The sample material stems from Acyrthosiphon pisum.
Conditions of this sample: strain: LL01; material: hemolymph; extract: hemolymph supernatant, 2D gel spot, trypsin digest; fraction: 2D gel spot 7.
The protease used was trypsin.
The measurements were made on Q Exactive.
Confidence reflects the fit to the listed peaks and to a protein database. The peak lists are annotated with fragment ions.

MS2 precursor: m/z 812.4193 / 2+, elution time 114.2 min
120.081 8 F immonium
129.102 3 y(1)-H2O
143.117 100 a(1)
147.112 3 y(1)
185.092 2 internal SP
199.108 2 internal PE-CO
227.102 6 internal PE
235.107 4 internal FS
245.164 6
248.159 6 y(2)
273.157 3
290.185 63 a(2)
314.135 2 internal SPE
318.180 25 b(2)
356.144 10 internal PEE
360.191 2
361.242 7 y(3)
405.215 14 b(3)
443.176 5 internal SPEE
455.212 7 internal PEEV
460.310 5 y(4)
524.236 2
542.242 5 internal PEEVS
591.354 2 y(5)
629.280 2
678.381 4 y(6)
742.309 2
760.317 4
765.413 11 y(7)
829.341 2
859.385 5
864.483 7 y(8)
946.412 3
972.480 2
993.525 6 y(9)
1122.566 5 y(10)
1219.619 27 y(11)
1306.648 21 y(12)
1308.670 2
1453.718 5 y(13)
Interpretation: [Carbamidomethyl]-IFSPEEVSSMVLTK
Estimated confidence: 85%
Theoretical neutral mass: 1622.8226 Da | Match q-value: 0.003 | Source protein: Heat shock 70 kDa protein cognate 4 (A0A8R2A6W2) | Location: 114-127 | Precursor neutral mass: 1622.824 Da | Order not shown by the fragments: none